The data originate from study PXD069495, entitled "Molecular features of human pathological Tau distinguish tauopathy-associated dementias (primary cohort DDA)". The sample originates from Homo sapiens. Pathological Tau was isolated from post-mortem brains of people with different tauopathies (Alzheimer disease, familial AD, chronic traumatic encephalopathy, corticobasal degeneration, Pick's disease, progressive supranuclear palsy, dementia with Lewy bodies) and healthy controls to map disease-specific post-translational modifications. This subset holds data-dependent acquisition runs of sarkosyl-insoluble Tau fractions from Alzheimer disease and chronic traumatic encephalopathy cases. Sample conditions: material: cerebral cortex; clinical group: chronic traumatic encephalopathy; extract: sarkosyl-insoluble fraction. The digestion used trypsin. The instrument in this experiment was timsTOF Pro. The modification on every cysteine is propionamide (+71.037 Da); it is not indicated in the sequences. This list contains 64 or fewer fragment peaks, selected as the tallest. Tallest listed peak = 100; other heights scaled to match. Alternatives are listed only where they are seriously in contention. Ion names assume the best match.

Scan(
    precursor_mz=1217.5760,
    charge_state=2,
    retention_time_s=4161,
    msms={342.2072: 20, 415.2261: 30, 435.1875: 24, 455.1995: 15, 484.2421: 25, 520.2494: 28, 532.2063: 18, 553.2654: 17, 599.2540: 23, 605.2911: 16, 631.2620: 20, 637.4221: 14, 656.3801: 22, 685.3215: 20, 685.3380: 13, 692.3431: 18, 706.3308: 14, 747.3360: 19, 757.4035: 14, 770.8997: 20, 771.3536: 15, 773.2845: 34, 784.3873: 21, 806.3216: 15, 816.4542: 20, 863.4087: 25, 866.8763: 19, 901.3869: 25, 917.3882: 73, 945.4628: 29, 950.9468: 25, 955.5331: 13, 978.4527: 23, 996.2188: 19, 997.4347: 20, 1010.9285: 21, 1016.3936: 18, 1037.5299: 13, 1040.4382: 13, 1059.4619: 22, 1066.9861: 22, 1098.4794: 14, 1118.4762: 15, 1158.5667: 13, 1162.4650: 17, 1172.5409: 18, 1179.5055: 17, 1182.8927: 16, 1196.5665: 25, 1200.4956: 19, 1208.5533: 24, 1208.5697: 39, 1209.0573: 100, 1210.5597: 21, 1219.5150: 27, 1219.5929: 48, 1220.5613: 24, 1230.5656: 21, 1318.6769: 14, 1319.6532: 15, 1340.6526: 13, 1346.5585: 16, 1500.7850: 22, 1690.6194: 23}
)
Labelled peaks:
- b(4), 435.1875
- b(6), 605.2911
- b(7), 706.3308
- y(8), 917.3882
- b(10)-H2O, 945.4628
- y(20)++, 950.9468
- y(10), 1059.4619
- y(11)-H2O, 1098.4794
- prec-H2O++, 1208.5697
- prec-NH3++, 1209.0573
- b(14), 1318.6769
Possible sequences:
1. AFTDVATGSLGQGLGAACGM(ox)AYTGK [tentative, 55%]